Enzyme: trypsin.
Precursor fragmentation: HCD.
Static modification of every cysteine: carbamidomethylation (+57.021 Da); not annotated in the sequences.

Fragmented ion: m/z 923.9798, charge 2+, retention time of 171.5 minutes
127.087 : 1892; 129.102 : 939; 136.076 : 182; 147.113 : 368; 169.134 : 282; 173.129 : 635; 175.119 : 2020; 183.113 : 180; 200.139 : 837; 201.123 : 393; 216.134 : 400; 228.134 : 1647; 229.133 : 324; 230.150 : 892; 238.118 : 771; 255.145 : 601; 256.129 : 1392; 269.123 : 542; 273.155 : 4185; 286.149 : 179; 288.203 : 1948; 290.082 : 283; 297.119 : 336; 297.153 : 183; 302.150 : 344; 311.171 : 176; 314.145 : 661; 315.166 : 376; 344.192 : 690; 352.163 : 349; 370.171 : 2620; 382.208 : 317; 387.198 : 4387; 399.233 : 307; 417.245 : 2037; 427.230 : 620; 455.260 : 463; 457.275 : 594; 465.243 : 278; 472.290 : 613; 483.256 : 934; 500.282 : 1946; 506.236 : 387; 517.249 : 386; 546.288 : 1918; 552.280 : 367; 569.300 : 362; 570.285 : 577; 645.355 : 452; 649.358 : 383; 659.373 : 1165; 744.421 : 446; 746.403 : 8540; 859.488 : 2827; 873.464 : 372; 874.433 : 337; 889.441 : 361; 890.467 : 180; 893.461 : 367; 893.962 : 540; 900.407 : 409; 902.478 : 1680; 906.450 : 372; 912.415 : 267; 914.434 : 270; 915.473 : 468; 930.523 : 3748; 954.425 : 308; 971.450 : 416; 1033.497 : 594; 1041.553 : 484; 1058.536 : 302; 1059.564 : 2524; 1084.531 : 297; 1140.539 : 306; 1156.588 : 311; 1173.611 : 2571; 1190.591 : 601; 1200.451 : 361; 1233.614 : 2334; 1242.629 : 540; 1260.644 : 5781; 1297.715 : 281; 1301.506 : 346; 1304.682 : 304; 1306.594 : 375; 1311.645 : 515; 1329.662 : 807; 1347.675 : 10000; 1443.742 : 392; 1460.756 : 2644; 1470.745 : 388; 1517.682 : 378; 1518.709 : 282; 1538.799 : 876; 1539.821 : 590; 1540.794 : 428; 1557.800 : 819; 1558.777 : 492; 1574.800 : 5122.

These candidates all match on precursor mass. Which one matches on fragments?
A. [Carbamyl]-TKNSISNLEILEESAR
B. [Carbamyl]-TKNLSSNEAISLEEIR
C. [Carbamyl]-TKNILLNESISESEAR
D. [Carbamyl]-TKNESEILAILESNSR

Answer: B, [Carbamyl]-TKNLSSNEAISLEEIR.

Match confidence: high, 98%
Fragment ions: 173.129 (int. LS-CO), 175.119 (y_1), 183.113 (int. LS-H2O), 200.139 (int. NL-CO), 201.123 (int. LS), 228.134 (int. NL), 255.145 (b_2-H2O), 256.129 (b_2-NH3), 273.155 (b_2), 288.203 (y_2), 297.153 (int. NLS-H2O), 315.166 (int. NLS), 370.171 (b_3-NH3), 387.198 (b_3), 399.233 (y_3-H2O), 417.245 (y_3), 472.290 (a_4), 483.256 (b_4-NH3), 500.282 (b_4), 546.288 (y_4), 569.300 (b_5-H2O), 570.285 (b_5-NH3), 659.373 (y_5), 746.403 (y_6), 859.488 (y_7), 900.407 (b_8-NH3), 915.473 (prec-NH3++), 930.523 (y_8), 971.450 (b_9-NH3), 1041.553 (y_9-H2O), 1059.564 (y_9), 1084.531 (b_10-NH3), 1156.588 (y_10-NH3), 1173.611 (y_10), 1242.629 (y_11-H2O), 1260.644 (y_11), 1329.662 (y_12-H2O), 1347.675 (y_12), 1443.742 (y_13-NH3), 1460.756 (y_13), 1574.800 (y_14)